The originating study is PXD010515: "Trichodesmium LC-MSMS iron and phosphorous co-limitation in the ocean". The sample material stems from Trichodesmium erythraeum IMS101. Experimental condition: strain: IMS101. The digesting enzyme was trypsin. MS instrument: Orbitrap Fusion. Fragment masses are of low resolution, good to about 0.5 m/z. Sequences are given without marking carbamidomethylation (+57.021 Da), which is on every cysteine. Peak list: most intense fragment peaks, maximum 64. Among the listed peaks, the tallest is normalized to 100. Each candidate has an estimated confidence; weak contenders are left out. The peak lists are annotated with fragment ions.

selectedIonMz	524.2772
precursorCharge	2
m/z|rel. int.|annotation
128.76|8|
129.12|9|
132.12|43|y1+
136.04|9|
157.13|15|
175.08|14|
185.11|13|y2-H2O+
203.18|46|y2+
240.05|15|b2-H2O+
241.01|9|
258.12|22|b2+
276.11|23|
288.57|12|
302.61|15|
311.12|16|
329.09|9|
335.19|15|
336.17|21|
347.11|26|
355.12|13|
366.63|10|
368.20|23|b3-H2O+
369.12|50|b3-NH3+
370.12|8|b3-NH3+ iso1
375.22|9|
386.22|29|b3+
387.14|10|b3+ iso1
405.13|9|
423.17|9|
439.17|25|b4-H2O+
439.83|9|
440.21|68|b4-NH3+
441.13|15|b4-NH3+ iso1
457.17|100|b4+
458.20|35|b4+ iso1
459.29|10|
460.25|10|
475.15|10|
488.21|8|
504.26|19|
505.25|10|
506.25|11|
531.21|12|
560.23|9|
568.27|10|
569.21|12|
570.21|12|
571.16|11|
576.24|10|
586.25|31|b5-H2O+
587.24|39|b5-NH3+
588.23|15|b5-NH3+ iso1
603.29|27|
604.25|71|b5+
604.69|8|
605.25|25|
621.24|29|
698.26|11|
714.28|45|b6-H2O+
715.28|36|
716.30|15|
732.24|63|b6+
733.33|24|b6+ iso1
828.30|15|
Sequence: QEQAFQLAL (confidence 0.99)
Modified residues: none | Elemental formula: C47H74N12O15 | Calculated mass: 1046.5397 Da | Precursor error: +0.2 ppm | Bonds covered: 7 of 8 | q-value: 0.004 | Organism: Trichodesmium erythraeum | Measured neutral mass: 1046.540 Da | Cleavage: one end was not made by the enzyme